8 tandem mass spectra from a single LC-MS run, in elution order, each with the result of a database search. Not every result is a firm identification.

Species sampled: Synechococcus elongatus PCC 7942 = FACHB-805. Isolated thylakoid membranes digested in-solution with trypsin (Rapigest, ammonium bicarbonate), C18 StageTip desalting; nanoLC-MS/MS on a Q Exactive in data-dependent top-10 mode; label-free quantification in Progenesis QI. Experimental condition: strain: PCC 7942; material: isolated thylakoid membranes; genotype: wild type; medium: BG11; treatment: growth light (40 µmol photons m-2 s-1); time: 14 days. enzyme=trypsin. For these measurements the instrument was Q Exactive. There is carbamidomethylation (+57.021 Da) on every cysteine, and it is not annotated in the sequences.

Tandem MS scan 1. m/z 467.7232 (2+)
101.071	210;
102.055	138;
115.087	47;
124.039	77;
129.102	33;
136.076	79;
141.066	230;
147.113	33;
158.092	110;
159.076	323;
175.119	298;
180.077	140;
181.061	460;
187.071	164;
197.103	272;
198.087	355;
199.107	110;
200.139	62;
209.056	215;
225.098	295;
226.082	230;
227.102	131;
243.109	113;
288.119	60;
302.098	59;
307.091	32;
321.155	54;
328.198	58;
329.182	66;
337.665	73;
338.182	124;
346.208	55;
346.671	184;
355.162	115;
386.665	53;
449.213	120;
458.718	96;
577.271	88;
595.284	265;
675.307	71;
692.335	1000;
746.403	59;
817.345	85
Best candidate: QNPEQYR (moderate)
Fragment assignments: 101.071 a1; 102.055 E immonium; 136.076 Y immonium; 158.092 y1-NH3; 175.119 y1; 199.107 int PE-CO; 225.098 b2-H2O; 226.082 b2-NH3; 227.102 int PE; 243.109 b2; 321.155 y2-NH3; 337.665 y5-H2O^2+; 338.182 y2; 346.671 y5^2+; 355.162 int PEQ; 449.213 y3-NH3; 458.718 p-H2O^2+; 577.271 y4-H2O; 595.284 y4; 675.307 y5-NH3; 692.335 y5

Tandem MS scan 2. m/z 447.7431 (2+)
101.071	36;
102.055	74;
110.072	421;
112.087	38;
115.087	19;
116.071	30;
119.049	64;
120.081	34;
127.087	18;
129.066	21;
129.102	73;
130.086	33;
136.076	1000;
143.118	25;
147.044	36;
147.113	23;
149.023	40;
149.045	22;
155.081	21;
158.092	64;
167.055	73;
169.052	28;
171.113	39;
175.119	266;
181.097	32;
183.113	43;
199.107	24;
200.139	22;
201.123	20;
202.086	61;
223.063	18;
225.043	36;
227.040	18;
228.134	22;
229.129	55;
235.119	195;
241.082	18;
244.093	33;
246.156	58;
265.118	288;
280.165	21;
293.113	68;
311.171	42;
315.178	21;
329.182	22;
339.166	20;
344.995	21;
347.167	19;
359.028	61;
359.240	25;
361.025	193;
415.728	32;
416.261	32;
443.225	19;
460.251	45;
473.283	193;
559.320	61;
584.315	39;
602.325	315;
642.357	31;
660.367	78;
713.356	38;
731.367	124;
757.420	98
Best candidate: HPTVIGDR (high)
PTMs: none
Formula: C38H63N13O12
Error: -0.3 ppm
Fragment assignments: 110.072 H immonium; 112.087 R-NH3 immonium; 158.092 y1-NH3; 175.119 y1; 235.119 b2; 280.165 y5^2+; 347.167 y3; 443.225 y4-NH3; 460.251 y4; 559.320 y5; 642.357 y6-H2O; 660.367 y6; 757.420 y7

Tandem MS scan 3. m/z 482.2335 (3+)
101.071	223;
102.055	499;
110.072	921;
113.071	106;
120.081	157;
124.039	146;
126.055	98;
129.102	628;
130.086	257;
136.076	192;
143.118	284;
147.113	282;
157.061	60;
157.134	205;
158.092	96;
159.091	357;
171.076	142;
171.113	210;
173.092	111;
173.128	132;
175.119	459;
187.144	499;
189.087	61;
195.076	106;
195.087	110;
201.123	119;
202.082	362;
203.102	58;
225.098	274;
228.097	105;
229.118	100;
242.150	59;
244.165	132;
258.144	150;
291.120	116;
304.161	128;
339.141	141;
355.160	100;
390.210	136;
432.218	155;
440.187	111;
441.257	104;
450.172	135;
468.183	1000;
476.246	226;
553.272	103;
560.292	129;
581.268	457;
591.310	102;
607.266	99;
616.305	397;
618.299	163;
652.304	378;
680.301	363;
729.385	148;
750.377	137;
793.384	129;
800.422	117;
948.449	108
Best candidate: HSNEIALGM[Oxidation]SNQK (very high)
PTMs: oxidation on M9
Formula: C58H97N19O22S
Error: +0.7 ppm
Fragment assignments: 101.071 Q immonium; 102.055 E immonium; 110.072 H immonium; 129.102 y1-H2O; 130.086 y1-NH3; 147.113 y1; 225.098 b2; 242.150 int ALG; 258.144 y2-NH3; 339.141 b3; 440.187 a4; 450.172 b4-H2O; 468.183 b4; 476.246 y4; 553.272 a5; 581.268 b5; 616.305 y6-CH4SO; 652.304 b6; 680.301 y6; 729.385 y7-CH4SO; 793.384 y7; 800.422 y8-CH4SO

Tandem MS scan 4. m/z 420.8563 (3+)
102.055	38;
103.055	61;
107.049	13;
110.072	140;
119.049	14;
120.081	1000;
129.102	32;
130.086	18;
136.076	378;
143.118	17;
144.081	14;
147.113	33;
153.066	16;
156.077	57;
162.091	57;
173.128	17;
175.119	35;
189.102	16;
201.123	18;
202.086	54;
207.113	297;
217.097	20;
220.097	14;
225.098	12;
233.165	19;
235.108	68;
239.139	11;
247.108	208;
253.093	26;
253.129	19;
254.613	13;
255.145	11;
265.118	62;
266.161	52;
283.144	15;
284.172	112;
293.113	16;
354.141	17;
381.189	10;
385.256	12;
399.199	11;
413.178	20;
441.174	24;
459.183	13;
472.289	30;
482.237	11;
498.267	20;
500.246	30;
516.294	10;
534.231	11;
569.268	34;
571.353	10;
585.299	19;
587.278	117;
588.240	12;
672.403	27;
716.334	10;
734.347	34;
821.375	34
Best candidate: EYFSFSTDHK (very high)
PTMs: none
Formula: C58H77N13O19
Error: +1.0 ppm
Fragment assignments: 102.055 a1; 110.072 H immonium; 120.081 F immonium; 129.102 y1-H2O; 130.086 y1-NH3; 136.076 Y immonium; 147.113 y1; 207.113 int FS-CO; 217.097 int FS-H2O; 225.098 int DH-CO; 235.108 int FS; 253.093 int DH; 265.118 a2; 266.161 y2-H2O; 284.172 y2; 293.113 b2; 354.141 int TDH; 381.189 y3-H2O; 399.199 y3; 441.174 int STDH; 482.237 y4-H2O; 500.246 y4; 569.268 y5-H2O; 587.278 y5; 716.334 y6-H2O; 734.347 y6; 821.375 y7

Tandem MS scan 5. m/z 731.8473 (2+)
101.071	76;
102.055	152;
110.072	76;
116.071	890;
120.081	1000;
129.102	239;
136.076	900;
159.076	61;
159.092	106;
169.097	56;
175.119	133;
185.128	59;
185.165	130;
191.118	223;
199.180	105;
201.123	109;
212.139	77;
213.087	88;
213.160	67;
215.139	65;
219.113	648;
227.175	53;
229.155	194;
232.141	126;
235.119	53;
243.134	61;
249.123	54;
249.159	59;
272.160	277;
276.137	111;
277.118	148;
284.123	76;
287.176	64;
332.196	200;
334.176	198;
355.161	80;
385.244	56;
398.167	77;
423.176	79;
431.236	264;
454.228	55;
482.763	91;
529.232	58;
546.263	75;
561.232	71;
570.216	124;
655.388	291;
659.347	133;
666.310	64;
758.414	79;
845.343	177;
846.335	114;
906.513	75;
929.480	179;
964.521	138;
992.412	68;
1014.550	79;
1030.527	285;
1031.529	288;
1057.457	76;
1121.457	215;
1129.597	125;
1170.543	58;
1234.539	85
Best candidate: M[Oxidation]KPDGQGDFELLP (moderate)
Fragment assignments: 101.071 Q immonium; 102.055 E immonium; 116.071 y1; 120.081 F immonium; 212.139 b2-CH4SO; 229.155 y2; 276.137 b2; 398.167 int PDGQ; 423.176 b8^2+; 561.232 b10^2+; 570.216 int PDGQGD; 845.343 b8; 992.412 b9; 1057.457 b10-CH4SO; 1121.457 b10; 1170.543 b11-CH4SO; 1234.539 b11

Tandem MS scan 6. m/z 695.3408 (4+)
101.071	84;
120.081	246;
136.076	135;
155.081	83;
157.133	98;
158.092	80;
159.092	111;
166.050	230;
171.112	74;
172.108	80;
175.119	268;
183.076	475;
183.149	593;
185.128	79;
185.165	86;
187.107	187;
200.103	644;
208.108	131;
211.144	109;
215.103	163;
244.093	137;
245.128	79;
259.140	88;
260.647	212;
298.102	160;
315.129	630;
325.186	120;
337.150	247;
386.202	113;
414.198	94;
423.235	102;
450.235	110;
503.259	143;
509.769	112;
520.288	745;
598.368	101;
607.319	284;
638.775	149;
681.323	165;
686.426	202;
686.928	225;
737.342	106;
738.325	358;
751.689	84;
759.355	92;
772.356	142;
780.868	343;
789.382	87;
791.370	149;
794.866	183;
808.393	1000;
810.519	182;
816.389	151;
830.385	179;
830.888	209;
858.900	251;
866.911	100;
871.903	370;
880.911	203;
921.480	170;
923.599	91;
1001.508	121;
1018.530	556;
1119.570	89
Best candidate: no confident match

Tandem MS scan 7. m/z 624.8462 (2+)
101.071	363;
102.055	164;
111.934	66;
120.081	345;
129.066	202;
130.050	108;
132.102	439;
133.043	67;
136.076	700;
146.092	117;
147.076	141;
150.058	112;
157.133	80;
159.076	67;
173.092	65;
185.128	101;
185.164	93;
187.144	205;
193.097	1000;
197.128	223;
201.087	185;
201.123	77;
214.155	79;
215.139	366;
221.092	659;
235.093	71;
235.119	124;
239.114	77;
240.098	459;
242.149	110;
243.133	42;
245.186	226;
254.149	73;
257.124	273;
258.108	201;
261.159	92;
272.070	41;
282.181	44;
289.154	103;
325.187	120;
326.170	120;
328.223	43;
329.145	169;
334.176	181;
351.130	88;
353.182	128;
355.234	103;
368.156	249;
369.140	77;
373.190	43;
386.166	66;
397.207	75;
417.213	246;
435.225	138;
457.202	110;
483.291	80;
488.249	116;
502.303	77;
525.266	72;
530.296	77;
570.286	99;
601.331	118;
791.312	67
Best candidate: unknown

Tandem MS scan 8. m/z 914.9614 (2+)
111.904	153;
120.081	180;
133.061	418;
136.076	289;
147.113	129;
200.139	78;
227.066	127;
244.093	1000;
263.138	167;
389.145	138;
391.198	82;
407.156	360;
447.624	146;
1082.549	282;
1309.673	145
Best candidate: DQYLNIWSDLSTFVK (high)
PTMs: none
Formula: C85H125N19O26
Error: +2.1 ppm
Fragment assignments: 120.081 F immonium; 136.076 Y immonium; 147.113 y1; 227.066 b2-NH3; 244.093 b2; 389.145 b3-H2O; 391.198 int YLN; 407.156 b3; 1082.549 y9; 1309.673 y11